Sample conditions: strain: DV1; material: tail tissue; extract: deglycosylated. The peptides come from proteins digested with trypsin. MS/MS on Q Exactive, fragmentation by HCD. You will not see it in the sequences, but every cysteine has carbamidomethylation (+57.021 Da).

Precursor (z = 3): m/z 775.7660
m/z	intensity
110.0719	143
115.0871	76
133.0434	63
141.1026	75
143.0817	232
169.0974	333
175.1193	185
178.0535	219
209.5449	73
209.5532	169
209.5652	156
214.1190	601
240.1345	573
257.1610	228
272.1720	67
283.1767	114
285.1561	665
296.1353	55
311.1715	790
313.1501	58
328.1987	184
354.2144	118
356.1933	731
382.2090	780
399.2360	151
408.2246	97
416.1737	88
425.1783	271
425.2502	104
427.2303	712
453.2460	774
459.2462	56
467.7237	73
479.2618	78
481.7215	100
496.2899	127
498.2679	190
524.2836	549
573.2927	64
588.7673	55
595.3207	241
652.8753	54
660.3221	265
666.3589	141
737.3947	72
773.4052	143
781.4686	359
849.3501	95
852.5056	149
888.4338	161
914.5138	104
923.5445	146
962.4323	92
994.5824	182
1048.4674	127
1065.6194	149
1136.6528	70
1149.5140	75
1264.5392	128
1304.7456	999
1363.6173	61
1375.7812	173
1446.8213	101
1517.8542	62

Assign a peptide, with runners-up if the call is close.
AAAAAAAPAAAAAAPAAAAAAPAAAAKPR
P(correct): 99%

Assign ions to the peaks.
115.0871 a2; 141.1026 int AP-CO; 143.0817 b2; 169.0974 int AP; 175.1193 y1; 214.1190 b3; 240.1345 int AAP; 257.1610 a4; 272.1720 y2; 285.1561 b4; 311.1715 int AAAP; 328.1987 a5; 356.1933 b5; 382.2090 int PAAAA; 399.2360 a6; 427.2303 b6; 453.2460 int PAAAAA; 498.2679 b7; 595.3207 b8; 652.8753 y15++; 666.3589 b9; 737.3947 b10; 781.4686 y8; 852.5056 y9; 914.5138 y22++; 923.5445 y10; 994.5824 y11; 1065.6194 y12; 1136.6528 y13; 1304.7456 y15; 1375.7812 y16; 1446.8213 y17; 1517.8542 y18

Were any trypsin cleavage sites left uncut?
No.

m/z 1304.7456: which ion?
m/z 1304.7456 is assigned as y15, that is, the last 15 residues (PAAAAAAPAAAAKPR), charge 1+.